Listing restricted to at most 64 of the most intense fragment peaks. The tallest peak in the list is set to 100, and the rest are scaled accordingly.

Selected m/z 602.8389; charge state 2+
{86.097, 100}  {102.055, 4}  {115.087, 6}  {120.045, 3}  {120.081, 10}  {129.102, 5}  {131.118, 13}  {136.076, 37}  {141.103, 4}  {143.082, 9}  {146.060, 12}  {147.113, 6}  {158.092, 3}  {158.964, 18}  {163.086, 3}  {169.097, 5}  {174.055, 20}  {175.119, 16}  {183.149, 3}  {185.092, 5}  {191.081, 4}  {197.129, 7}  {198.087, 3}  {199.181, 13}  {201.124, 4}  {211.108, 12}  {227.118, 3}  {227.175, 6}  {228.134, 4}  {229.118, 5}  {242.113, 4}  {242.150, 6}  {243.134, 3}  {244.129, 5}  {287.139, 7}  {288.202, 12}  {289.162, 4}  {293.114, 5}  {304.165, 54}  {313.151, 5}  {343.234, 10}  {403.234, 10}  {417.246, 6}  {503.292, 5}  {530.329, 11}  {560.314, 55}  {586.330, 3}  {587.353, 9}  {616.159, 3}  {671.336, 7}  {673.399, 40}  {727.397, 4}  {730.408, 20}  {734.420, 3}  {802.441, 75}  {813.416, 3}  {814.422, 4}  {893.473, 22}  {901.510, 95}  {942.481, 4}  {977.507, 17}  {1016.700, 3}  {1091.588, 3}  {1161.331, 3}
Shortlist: {"LW[+3.9949]VELGGLSAR": 0.90}
PTMs: oxidation to kynurenine on W2 | Mass error: +1.7 ppm | Matched intensity: 57% | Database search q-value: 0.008 | Species: Nitrososphaera viennensis
Peaks accounted for:
imm. L/I 86.097
imm. E 102.055
y1-NH3 158.092
y1 175.119
internal-LS 201.124
internal-VE-H2O 211.108
internal-LGG 228.134
internal-VE 229.118
internal-EL 243.134
b2 304.165
b3 403.234
y5 503.292
y6 560.314
y7 673.399
y8 802.441
y9 901.510
y10 1091.588

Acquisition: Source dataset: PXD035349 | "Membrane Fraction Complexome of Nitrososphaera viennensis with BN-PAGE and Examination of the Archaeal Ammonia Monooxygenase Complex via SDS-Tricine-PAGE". The sample was sourced from Nitrososphaera viennensis EN76. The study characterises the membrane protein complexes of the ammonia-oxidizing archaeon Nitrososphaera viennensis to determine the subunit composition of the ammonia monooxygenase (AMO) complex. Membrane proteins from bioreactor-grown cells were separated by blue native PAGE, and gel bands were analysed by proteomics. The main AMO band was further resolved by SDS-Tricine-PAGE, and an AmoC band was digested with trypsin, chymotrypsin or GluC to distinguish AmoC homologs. Conditions of this sample: strain: EN76; material: membrane fraction; medium: freshwater medium with ammonium chloride and pyruvate; setting: continuous bioreactor culture; extract: n-dodecyl-beta-D-maltoside solubilised membrane proteins, gel bands. The peptides result from digestion with trypsin. Instrument for these spectra: Q Exactive HF. Fragment peaks have been charge-reduced to 1+ wherever their charge could be determined.